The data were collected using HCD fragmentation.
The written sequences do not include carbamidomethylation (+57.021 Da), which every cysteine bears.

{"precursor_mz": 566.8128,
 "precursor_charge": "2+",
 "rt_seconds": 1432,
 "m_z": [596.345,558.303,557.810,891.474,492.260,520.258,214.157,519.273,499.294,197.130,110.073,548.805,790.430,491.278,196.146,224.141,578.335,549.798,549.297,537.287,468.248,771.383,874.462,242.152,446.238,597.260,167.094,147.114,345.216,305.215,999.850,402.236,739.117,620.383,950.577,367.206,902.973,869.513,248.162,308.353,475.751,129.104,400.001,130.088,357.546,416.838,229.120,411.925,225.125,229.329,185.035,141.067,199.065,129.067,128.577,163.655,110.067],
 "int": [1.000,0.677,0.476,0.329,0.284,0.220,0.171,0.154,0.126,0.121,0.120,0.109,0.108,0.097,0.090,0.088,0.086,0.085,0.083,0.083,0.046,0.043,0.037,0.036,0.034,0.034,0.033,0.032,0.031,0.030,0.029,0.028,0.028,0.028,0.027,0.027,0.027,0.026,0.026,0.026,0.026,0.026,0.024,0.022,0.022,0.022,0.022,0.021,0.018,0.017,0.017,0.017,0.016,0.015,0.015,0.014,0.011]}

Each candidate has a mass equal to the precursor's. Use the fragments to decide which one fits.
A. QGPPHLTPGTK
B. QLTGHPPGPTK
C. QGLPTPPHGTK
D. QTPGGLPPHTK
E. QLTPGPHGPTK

It's B: QLTGHPPGPTK. A count of matched b and y ions gives 3 for A, 12 for B, 2 for C, 2 for D and 8 for E.

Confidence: firm, 99%
Peak assignments:
147.114 → y1 +K
248.162 → y2 +T
345.216 → y3 +P
402.236 → y4 +G
499.294 → y5 +P
596.345 → y6 +P
367.206 → y7^2 +H
790.430 → y8 +G
891.474 → y9 +T
446.238 → y9^2
242.152 → b2 +QL
537.287 → b5 +TGH
129.104 → y1-H2O
130.088 → y1-NH3
578.335 → y6-H2O
224.141 → b2-H2O
225.125 → b2-NH3
519.273 → b5-H2O
520.258 → b5-NH3
771.383 → b8-NH3
214.157 → a2
557.810 → precursor-H2O^2
558.303 → precursor-NH3^2
110.073 → H immonium